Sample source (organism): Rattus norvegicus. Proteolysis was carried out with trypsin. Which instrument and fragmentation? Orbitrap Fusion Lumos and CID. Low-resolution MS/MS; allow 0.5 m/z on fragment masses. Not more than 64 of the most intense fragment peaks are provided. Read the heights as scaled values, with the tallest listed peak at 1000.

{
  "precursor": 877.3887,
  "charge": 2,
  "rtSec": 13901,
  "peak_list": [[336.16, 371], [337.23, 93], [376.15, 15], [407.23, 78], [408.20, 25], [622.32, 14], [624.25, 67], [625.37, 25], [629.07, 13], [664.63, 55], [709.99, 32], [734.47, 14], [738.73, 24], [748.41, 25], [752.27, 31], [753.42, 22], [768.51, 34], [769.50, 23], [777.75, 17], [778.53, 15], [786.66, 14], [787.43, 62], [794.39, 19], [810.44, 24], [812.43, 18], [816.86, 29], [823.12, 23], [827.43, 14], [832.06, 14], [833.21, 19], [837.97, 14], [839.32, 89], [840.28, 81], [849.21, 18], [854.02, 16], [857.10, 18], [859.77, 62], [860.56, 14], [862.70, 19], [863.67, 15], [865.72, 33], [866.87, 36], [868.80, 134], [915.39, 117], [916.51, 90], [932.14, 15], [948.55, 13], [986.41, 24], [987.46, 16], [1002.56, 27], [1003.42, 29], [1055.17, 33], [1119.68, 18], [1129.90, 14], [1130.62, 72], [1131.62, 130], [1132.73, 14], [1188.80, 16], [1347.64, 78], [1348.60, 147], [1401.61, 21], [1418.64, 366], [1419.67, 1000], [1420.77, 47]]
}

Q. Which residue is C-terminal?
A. Y, tyrosine.

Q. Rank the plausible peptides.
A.
* (tmt)-FDEFFSQGC(cam)APGY	99%

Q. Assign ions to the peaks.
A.
| m/z | ion |
|---|---|
| 336.16 | y3 |
| 407.23 | y4 |
| 408.20 | y4 iso1 |
| 624.25 | y6 |
| 625.37 | y6 iso1 |
| 752.27 | y7 |
| 768.51 | b4 |
| 839.32 | y8 |
| 915.39 | b5 |
| 986.41 | y9 |
| 987.46 | y9 iso1 |
| 1002.56 | b6 |
| 1130.62 | b7 |
| 1347.64 | b9 |
| 1401.61 | b10-NH3 |
| 1418.64 | b10 |

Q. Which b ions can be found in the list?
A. b4, b5, b6, b7, b9 and b10.